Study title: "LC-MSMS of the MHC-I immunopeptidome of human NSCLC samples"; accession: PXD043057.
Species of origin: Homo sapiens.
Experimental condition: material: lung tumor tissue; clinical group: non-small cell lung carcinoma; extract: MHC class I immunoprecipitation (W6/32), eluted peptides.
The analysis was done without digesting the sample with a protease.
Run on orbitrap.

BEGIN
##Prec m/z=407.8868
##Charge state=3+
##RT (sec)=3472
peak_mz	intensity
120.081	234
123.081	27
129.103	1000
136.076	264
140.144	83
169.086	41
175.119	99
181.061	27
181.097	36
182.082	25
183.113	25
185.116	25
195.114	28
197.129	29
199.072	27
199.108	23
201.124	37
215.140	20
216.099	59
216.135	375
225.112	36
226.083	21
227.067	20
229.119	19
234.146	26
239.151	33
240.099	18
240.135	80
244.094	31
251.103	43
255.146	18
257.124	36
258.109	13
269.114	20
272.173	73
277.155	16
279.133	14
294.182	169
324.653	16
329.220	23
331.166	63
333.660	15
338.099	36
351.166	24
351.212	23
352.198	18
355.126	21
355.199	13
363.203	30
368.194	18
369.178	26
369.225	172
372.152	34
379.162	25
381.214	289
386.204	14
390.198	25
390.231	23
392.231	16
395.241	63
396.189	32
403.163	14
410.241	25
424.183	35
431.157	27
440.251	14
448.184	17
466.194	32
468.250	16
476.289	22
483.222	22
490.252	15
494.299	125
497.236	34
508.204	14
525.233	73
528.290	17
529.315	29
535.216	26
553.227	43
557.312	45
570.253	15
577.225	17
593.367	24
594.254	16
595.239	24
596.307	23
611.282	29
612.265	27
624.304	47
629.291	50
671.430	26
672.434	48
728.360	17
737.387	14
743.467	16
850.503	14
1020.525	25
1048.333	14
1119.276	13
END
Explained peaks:
294.18  y2 +KF
381.21  y3 +S
494.30  y4 +I
593.37  y5 +V
850.50  y7 +KE
244.09  b2 +NE
372.15  b3 +Q
629.29  b5 +KE
728.36  b6 +V
277.16  y2-NH3
363.20  y3-H2O
476.29  y4-H2O
226.08  b2-H2O
227.07  b2-NH3
355.13  b3-NH3
483.22  b4-NH3
611.28  b5-H2O
612.27  b5-NH3
216.10  a2
329.22  ISK internal
368.19  EQK-H2O internal
386.20  EQK internal
120.08  imm F
Leading candidate: NEQKEVISKF
ID confidence: near certain
PTMs: none; Mass error: -1.3 ppm; Matched intensity: 25%; Cleavages seen: 6 of 9; Organism: Homo sapiens; Order not shown by the fragments: N1-E2, K4-E5, K9-F10